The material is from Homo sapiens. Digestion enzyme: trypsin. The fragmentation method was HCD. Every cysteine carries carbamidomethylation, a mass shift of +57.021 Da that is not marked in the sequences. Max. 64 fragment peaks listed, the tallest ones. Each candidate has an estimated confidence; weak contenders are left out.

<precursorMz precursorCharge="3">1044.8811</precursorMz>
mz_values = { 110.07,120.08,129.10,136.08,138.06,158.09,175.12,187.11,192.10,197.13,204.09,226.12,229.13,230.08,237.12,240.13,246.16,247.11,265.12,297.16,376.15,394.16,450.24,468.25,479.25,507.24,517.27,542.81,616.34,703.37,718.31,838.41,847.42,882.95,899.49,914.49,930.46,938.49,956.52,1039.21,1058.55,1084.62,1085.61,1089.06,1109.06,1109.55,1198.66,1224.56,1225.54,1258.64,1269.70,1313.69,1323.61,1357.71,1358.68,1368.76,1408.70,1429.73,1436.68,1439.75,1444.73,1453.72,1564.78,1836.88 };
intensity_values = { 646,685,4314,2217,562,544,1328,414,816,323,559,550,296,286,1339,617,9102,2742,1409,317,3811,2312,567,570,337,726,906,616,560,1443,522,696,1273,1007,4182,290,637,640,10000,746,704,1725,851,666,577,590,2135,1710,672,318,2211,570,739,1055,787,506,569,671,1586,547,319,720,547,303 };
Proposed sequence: YTELPYGREDVLKEAVANKGPVSVGVDAR (almost certain, 99%)
Modifications: none
Species: Homo sapiens
Observed mass: 3131.621 Da
Order not shown by the fragments: Y1-T2, P5-D10, K13-E14, P21-V22, G25-D27
Fragment matches: 175.12 = y1 | 246.16 = y2 | 517.27 = y5 | 616.34 = y6 | 703.37 = y7 | 899.49 = y9 | 956.52 = y10 | 1084.62 = y11 | 542.81 = y11(2+) | 1198.66 = y12 | 1269.70 = y13 | 1368.76 = y14 | 1313.69 = y25(2+) | 265.12 = b2 | 394.16 = b3 | 507.24 = b4 | 1224.56 = b10 | 1323.61 = b11 | 1436.68 = b12 | 847.42 = b14(2+) | 882.95 = b15(2+) | 1089.06 = b19(2+) | 158.09 = y1-NH3 | 229.13 = y2-NH3 | 247.11 = b2-H2O | 376.15 = b3-H2O | 838.41 = b14-H2O(2+) | 1109.06 = b20-NH3(2+) | 237.12 = a2 | 1408.70 = a12 | 1039.21 = precursor-NH3(3+) | 187.11 = int(VS) | 197.13 = int(PV) | 718.31 = int(PYGRED) | 136.08 = Imm-Y